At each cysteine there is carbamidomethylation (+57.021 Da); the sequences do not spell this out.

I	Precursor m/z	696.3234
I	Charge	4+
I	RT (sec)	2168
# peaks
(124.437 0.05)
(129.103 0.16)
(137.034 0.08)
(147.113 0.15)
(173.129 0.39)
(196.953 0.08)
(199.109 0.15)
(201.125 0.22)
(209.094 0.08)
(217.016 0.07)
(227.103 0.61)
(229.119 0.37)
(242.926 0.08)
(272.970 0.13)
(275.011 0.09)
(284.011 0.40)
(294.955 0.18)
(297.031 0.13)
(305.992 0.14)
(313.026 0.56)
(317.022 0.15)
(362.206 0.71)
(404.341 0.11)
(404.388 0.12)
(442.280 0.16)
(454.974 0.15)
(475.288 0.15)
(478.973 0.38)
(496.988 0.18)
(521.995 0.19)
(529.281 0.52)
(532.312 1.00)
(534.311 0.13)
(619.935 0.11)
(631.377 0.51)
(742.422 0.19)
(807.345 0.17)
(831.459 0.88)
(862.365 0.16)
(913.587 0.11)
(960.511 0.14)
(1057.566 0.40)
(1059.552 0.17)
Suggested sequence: HGKLDVNSNCVN(deam)EEQPEAEVGISQK, 0.25; alternatively HGKLDVNSN(deam)CVNEEQPEAEVGISQK, 0.20; alternatively HGKLDVN(deam)SNCVNEEQPEAEVGISQK, 0.20; alternatively HGKLDVNSNCVNEEQ(deam)PEAEVGISQK, 0.15; alternatively another sequence or form, 0.20
Too few site-determining ions to place the modification firmly.
Neutral mass: 2781.264 Da
Annotated peaks (top candidate):
532.31: y5+
831.46: y8+
362.21: y3+
227.10: internal-PE
529.28: y10++
631.38: y6+
1057.57: y10+
173.13: internal-IS-CO
229.12: internal-LD
201.13: internal-IS
742.42: y7-H2O+
129.10: y1-H2O+
475.29: y4+
147.11: y1+
199.11: internal-PE-CO
960.51: y9+
209.09: internal-PE-H2O

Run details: Sample from Homo sapiens. Fragmentation was carried out by HCD.